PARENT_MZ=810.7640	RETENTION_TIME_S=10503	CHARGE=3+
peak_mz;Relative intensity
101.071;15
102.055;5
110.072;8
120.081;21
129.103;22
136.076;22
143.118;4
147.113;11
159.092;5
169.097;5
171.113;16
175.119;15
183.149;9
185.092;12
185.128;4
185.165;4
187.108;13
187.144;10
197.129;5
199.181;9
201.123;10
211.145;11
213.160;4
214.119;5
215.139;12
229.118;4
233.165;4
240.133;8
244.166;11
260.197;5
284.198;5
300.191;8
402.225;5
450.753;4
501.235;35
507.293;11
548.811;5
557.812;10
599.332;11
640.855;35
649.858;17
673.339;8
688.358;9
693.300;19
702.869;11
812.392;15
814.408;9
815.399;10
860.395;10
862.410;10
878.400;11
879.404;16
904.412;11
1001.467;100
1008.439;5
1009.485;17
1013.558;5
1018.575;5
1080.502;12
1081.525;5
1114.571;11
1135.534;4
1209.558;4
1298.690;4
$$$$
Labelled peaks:
- y1 +R, 175.119
- y6, 673.339
- y8 +AC(cam), 904.412
- y9 +P, 1001.467
- y9^2+, 501.235
- y10 +L, 1114.571
- y15^2+, 814.408
- b2 +PL, 211.145
- b8^2+, 402.225
- b9^2+ +P, 450.753
- b10^2+ +L, 507.293
- b11^2+ +T, 557.812
- b11-H2O^2+, 548.811
- b12-H2O^2+, 599.332
- b13-H2O, 1298.690
- b13-H2O^2+, 649.858
- a2, 183.149
- immonium H, 110.072
Peptide: PLLTHSGPPLTTTLPAC(cam)C(cam)GPIAR (prob. 0.90)
Mods: carbamidomethylation on C17 and carbamidomethylation on C18
Elemental formula: C106H176N30O31S2
Precursor error: +5.9 ppm
Bond coverage: 10 of 22
From protein: Sodium/hydrogen exchanger 6 (SLC9A6, Q92581)
Protein positions: 580-602
Species: Homo sapiens
Measured neutral mass: 2429.270 Da
Stretches of unproven order: P1-L2, L3-P8, A16-C17, C18-A22

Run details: The sample material stems from Homo sapiens. Experimental condition: material: cell line; strain: SKOV3IP1. For digestion, trypsin was used. Fragmentation used: HCD.